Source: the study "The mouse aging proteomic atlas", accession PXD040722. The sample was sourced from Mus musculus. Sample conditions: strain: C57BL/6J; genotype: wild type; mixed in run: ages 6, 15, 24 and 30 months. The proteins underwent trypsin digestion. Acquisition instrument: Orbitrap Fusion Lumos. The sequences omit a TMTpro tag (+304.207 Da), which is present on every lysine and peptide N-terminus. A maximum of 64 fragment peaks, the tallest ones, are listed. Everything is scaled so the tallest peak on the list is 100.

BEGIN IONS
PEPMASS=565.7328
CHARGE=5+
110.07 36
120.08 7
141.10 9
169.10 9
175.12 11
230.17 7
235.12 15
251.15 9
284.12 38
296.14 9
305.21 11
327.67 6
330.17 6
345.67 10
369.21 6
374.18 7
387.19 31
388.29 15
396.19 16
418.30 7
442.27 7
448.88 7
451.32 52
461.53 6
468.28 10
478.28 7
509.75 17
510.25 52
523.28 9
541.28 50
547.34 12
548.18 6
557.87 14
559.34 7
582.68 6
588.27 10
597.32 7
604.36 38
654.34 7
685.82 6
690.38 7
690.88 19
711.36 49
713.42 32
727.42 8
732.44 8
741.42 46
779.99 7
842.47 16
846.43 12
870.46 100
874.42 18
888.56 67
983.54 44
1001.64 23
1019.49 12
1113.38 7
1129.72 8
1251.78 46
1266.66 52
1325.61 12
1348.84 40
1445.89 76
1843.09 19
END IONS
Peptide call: LEGHELPADLPPHLIPPSKR (confidence 99%)
Chemical formula: C117[13C]14H212N30[15N]4O34
Theoretical neutral mass: 2823.6256 Da
Error: +0.7 ppm
Intensity explained: 57%
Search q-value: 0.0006
Residues the ladder does not order: P7-D9, P16-K19
Fragment matches: 110.07 = imm H, 141.10 = int. PA-28, 169.10 = int. PA, 175.12 = y1, 235.12 = int. PH, 251.15 = int. HL, 284.12 = int. PAD, 305.21 = tag ion, 418.30 = b1, 547.34 = b2, 557.87 = y7(2+), 604.36 = b3, 713.42 = a4, 741.42 = b4, 779.99 = y11(2+), 842.47 = a5, 870.46 = b5, 888.56 = y5, 983.54 = b6, 1001.64 = y6, 1251.78 = y8, 1266.66 = b9, 1348.84 = y9, 1445.89 = y10